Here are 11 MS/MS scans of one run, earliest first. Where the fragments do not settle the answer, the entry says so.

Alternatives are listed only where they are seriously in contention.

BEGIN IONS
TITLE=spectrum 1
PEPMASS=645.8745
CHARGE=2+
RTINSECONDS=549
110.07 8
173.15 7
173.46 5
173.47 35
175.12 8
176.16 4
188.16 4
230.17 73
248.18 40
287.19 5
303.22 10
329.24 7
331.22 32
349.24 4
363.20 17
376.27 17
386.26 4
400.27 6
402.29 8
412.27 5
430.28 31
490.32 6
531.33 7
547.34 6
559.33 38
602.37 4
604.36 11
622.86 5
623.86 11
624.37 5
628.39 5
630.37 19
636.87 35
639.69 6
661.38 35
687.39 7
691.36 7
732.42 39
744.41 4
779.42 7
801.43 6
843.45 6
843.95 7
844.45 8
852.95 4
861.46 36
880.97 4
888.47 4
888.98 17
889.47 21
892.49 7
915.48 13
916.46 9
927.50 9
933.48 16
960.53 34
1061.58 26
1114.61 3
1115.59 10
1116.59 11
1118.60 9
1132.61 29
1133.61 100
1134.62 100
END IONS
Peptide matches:
1) [TMT6plex]-LSENQGGK[TMT6plex] [30%]
2) anything else [70%]
Ions assigned: [(376.27, "y1"), (490.32, "y3"), (732.42, "y5"), (861.46, "y6"), (430.28, "b2"), (559.33, "b3"), (801.43, "b5"), (915.48, "b7"), (843.45, "y6-H2O"), (412.27, "b2-H2O"), (402.29, "a2"), (531.33, "a3"), (636.87, "precursor-H2O++"), (230.17, "tag ion")]

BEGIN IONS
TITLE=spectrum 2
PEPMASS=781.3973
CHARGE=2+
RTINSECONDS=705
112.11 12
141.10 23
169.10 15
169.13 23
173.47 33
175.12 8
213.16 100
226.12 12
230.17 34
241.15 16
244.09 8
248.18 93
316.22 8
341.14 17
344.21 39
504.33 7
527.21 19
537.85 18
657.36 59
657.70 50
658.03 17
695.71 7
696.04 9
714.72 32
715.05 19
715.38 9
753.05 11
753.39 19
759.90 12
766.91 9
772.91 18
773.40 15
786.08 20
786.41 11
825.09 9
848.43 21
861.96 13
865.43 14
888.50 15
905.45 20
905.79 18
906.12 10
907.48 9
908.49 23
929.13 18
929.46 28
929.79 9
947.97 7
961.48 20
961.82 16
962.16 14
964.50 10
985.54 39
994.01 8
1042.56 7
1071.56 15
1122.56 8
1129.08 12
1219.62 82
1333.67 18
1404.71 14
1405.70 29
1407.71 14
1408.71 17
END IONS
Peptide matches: unidentified

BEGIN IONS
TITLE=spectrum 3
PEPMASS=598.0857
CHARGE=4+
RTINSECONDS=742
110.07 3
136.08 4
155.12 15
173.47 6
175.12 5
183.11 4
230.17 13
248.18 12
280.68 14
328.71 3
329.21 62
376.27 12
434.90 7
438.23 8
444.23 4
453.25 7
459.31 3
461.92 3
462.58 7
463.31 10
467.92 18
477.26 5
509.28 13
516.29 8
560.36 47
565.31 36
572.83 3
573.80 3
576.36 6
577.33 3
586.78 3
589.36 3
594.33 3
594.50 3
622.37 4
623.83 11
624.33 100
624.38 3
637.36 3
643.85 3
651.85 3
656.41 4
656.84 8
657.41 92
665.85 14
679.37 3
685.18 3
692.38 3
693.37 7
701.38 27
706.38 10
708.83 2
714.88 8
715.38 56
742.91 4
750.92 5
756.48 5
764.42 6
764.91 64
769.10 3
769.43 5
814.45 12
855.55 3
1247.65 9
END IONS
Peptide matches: unknown

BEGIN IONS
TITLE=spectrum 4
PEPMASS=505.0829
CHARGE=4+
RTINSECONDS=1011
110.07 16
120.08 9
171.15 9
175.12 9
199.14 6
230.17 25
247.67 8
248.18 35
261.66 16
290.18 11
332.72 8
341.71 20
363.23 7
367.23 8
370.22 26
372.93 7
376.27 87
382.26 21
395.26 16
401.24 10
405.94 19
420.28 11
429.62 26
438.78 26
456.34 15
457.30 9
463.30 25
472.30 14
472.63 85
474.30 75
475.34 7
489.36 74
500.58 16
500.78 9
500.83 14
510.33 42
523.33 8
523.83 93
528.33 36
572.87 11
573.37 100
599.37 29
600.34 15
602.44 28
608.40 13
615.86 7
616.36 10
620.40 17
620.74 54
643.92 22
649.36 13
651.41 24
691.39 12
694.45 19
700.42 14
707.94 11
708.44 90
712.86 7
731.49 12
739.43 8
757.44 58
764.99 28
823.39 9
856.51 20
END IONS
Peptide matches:
1) [TMT6plex]-K[TMT6plex]K[TMT6plex]AEAAELLK[TMT6plex] [75%]
2) anything else [25%]
Ions assigned: [(376.27, "y1"), (489.36, "y2"), (602.44, "y3"), (731.49, "y4"), (382.26, "b4+++"), (608.40, "b5++"), (405.94, "b5+++"), (643.92, "b6++"), (429.62, "b6+++"), (708.44, "b7++"), (472.63, "b7+++"), (764.99, "b8++"), (510.33, "b8+++"), (500.58, "precursor-H2O++++"), (500.83, "precursor-NH3++++"), (230.17, "tag ion")]

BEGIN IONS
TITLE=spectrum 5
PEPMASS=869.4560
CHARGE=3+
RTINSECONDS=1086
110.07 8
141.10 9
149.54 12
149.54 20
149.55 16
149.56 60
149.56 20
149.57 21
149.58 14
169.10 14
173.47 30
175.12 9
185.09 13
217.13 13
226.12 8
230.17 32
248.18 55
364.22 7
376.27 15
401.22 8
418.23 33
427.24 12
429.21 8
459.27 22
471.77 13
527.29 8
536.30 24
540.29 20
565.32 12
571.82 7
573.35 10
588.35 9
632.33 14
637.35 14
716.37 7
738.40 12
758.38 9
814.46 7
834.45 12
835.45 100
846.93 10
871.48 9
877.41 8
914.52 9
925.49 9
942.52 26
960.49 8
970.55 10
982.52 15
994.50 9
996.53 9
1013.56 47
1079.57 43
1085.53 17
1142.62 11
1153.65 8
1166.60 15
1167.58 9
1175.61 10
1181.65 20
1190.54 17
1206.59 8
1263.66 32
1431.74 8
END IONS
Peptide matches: no reliable match

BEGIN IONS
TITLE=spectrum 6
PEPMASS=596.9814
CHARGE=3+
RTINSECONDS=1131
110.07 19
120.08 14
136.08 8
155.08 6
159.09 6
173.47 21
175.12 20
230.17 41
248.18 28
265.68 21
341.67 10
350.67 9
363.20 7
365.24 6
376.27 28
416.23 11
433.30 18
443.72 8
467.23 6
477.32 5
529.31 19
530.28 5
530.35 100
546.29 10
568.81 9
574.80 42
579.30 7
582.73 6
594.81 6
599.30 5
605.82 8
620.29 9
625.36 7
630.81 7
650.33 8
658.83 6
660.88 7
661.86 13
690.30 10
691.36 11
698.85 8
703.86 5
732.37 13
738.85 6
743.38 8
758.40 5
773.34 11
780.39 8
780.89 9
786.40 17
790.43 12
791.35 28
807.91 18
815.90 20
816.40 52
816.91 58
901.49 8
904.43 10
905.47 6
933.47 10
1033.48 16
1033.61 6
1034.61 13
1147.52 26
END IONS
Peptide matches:
1) [TMT6plex]-YGEAWK[TMT6plex]EYER [65%]
2) anything else [35%]
Ions assigned: [(175.12, "y1"), (467.23, "y3"), (605.82, "y7++"), (698.85, "y9++"), (579.30, "b3"), (650.33, "b4"), (661.86, "b7++"), (743.38, "b8++"), (807.91, "b9++"), (365.24, "a1"), (136.08, "Y immonium"), (159.09, "W immonium"), (230.17, "tag ion")]
Probable second peptide in the scan: [TMT6plex]-DAGGC[Carbamidomethyl]TLENIPGK[TMT6plex] [z=3] - y1 376.27, b2 416.23, y2 433.30, b4 530.28, y3 530.35, b5 690.30, b6 791.35, b7 904.43, b8 1033.48, b9 1147.52

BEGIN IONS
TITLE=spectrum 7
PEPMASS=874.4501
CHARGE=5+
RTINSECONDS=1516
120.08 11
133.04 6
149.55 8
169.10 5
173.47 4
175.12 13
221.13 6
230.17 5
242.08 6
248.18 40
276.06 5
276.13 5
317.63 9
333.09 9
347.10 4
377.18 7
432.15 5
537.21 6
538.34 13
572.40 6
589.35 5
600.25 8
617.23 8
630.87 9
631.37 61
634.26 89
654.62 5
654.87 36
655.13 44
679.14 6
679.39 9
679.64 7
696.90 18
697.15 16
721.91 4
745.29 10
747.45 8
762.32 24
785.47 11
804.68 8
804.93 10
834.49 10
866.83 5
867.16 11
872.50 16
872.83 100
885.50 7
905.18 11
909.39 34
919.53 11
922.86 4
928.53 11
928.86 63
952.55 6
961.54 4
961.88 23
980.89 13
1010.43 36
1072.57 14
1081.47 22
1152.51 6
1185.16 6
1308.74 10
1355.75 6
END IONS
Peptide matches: unknown

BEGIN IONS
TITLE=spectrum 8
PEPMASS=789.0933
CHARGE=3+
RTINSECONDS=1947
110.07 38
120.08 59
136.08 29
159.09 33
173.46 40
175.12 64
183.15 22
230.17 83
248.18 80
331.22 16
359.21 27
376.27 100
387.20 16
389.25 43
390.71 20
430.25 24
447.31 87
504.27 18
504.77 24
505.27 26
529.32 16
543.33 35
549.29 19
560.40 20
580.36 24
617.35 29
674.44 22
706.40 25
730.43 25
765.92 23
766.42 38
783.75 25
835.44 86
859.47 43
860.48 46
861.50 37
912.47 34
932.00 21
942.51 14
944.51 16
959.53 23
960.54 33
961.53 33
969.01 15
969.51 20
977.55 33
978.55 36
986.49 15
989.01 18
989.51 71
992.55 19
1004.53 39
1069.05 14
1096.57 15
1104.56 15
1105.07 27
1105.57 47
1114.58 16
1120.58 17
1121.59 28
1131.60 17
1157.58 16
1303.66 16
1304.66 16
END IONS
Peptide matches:
1) [TMT6plex]-EAIYEPIFGIVERDDLTR [85%]
2) anything else [15%]
Ions assigned: [(175.12, "y1"), (389.25, "y3"), (504.27, "y4"), (765.92, "y13++"), (359.21, "b1"), (430.25, "b2"), (543.33, "b3"), (706.40, "b4"), (835.44, "b5"), (989.01, "b15++"), (986.49, "y8-NH3"), (1303.66, "y11-NH3"), (331.22, "a1"), (120.08, "F immonium"), (136.08, "Y immonium"), (230.17, "tag ion"), (766.42, "y13++ M+1"), (1304.66, "y11-NH3 M+1")]

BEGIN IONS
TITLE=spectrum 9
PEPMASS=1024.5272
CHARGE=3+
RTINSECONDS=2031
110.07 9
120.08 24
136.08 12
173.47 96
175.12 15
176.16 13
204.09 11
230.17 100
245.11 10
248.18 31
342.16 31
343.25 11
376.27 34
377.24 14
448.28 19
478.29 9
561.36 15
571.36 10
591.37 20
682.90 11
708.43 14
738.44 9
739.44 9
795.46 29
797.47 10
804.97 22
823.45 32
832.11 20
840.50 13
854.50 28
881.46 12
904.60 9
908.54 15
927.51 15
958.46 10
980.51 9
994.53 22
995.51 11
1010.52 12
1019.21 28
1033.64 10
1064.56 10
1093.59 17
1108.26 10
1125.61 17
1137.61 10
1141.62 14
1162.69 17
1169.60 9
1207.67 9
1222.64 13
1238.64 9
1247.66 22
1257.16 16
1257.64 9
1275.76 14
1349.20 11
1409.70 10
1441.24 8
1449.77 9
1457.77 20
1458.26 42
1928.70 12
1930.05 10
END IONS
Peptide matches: none found

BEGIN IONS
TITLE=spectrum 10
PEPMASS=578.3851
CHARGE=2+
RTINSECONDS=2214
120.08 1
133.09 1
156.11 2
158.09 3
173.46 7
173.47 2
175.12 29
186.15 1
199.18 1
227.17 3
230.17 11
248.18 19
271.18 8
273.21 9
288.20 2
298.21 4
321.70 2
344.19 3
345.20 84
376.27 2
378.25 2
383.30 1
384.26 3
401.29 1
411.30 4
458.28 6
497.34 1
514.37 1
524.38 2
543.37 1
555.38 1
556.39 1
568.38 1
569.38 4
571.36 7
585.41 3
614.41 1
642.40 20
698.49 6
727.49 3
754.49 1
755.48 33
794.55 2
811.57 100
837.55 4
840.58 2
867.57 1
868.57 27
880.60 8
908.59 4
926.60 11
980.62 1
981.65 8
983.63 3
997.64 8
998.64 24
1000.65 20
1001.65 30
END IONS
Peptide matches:
1) [TMT6plex]-RRNVIIR [50%]
2) anything else [50%]
Ions assigned: [(175.12, "y1"), (288.20, "y2"), (401.29, "y3"), (614.41, "y5"), (755.48, "b4"), (378.25, "b4++"), (868.57, "b5"), (981.65, "b6"), (158.09, "y1-NH3"), (271.18, "y2-NH3"), (384.26, "y3-NH3"), (514.37, "a2"), (727.49, "a4"), (840.58, "a5"), (569.38, "precursor-H2O++"), (230.17, "tag ion")]

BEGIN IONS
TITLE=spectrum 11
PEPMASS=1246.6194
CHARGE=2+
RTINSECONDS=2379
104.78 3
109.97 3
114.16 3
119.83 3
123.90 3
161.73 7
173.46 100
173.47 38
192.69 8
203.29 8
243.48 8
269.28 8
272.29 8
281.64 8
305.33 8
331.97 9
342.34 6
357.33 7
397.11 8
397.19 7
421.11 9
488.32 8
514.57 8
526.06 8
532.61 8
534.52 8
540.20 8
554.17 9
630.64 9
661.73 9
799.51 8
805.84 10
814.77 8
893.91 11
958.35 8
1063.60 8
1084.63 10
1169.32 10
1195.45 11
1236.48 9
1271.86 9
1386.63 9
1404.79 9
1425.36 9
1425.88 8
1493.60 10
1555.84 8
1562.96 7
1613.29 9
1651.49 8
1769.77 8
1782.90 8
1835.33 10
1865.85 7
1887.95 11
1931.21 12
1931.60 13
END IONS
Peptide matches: not identified

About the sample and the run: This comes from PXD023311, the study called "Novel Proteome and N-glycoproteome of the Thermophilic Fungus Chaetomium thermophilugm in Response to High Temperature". organism=Thermochaetoides thermophila. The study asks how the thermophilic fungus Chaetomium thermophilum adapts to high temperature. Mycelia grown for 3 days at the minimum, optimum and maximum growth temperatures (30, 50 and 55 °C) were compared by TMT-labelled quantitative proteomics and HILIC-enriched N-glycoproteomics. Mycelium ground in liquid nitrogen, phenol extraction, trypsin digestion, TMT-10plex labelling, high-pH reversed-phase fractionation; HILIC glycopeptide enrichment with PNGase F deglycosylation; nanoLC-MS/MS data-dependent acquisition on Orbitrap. Sample conditions: strain: CGMCC 3.17990; material: mycelium; medium: CCM medium; time: 3 days growth; temperature: 30, 50 and 55 °C mixed in one TMT set; fraction: 14. Cleavage enzyme: trypsin. Run on Q Exactive Plus, fragmented with HCD.